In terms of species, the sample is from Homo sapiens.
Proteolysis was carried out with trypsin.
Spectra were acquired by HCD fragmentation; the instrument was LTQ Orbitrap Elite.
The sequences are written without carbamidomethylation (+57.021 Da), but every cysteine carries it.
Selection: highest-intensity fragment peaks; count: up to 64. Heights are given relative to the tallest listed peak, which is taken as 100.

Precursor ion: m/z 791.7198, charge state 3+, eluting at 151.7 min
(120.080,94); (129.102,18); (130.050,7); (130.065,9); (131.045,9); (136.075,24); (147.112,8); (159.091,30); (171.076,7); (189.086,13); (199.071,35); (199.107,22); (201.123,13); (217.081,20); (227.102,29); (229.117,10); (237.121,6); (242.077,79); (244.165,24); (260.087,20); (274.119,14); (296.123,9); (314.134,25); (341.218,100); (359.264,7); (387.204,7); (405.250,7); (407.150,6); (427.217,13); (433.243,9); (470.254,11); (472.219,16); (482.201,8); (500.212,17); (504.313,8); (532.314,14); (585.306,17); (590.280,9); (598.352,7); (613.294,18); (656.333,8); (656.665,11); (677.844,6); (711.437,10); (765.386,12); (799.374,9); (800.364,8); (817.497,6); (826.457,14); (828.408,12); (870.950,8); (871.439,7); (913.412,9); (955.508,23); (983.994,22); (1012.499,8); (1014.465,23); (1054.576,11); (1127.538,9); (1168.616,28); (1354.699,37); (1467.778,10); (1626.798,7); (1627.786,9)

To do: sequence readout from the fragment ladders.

For the precursor at m/z 791.7198 in charge state 3+, the neutral mass is 2372.138 Da.

y ions: C-terminus first, starting mass water plus a proton (19.018):
y1 147.112: +128.094 = K
y2 244.165: +97.053 = P
y3 341.218: +97.053 = P
y4 470.254: +129.036 = E
y5 598.352: +128.098 = K
y6 711.437: +113.085 = L/I
y7 826.457: +115.020 = D
y8 955.508: +129.051 = E
y9 1054.576: +99.068 = V
y10 1168.616: +114.040 = N
y11 1354.699: +186.083 = W
y12 1467.778: +113.079 = L/I
The gap from the last y ion to the whole peptide (MH+) is 905.37, which corresponds to residues not identified by this step

The b series goes from the N-terminus, and its starting value is a proton (1.007):
b1 131.045: +130.038 = S with the terminal +43.01
b2 260.087: +129.042 = E
b3 407.150: +147.063 = F

Joining the ladders at b 407.150 and y 1467.778: 499.22 = residues not identified by this step

Result: [Carbamyl]-SEF[499.22 Da]LWNVEDLKEPPK, incomplete where a mass is shown. Leu and Ile weigh the same, so both are written L.

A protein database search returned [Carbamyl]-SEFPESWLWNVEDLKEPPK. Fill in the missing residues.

499.22 Da is PESW, whose residues add up to 499.207.
The peptide's calculated mass is 2372.132 Da.

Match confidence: 90%
Peaks accounted for: {"120.080": "immonium F", "129.102": "y1-H2O", "131.045": "b1", "147.112": "y1", "159.091": "immonium W", "189.086": "internal ES-CO", "199.071": "internal ES-H2O", "199.107": "internal PE-CO", "201.123": "internal VE-CO", "217.081": "internal ES", "227.102": "internal PE", "229.117": "internal VE", "242.077": "b2-H2O", "244.165": "y2", "260.087": "b2", "274.119": "internal SW", "296.123": "internal PES-H2O", "314.134": "internal PES", "341.218": "y3", "387.204": "internal SWL", "407.150": "b3", "470.254": "y4", "500.212": "internal PESW", "598.352": "y5", "613.294": "internal PESWL", "656.333": "y16 3+", "656.665": "y16 3+ isotope", "677.844": "y11 2+", "711.437": "y6", "799.374": "internal PESWLW", "826.457": "y7", "870.950": "y14 2+", "955.508": "y8", "983.994": "y16 2+", "1054.576": "y9", "1168.616": "y10", "1354.699": "y11", "1467.778": "y12"}